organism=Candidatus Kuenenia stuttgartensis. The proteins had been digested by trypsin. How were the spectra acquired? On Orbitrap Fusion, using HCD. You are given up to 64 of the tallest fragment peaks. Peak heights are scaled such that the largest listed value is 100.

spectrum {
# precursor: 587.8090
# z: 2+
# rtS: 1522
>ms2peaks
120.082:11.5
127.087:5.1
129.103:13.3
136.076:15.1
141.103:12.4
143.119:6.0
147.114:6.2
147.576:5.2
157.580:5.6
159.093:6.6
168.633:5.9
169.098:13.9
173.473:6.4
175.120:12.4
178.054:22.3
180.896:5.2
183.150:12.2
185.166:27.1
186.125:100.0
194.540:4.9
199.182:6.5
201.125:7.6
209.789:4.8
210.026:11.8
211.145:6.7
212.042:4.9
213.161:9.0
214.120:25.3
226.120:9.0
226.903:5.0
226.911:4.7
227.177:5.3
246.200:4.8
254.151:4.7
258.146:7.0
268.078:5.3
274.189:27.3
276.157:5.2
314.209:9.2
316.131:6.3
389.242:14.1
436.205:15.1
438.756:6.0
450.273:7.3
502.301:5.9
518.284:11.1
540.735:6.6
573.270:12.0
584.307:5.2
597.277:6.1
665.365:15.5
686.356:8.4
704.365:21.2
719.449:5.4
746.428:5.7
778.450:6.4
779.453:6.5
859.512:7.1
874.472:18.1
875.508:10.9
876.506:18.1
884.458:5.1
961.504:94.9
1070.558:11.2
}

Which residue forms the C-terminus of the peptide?
Lysine (K)

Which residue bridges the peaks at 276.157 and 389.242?
The match is leucine or isoleucine (L/I): gap 113.085, residue mass 113.084.

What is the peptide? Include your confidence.
#1 NVSGIWELEK (almost certain)

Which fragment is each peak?
y1-H2O at 129.103, y1 at 147.114, W immonium at 159.093, a2 at 186.125, b2 at 214.120, y2-H2O at 258.146, y2 at 276.157, internal WE at 316.131, y3 at 389.242, y4 at 518.284, y5-H2O at 686.356, y5 at 704.365, y7 at 874.472, y8 at 961.504

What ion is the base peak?
The peak at m/z 186.125 is assigned to a2, which represents the first 2 residues (NV), charge 1+, minus CO.

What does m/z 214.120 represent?
m/z 214.120 is identified as b2, representing the first 2 residues (NV), charge 1+.

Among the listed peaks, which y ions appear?
y1, y2, y3, y4, y5, y7 and y8.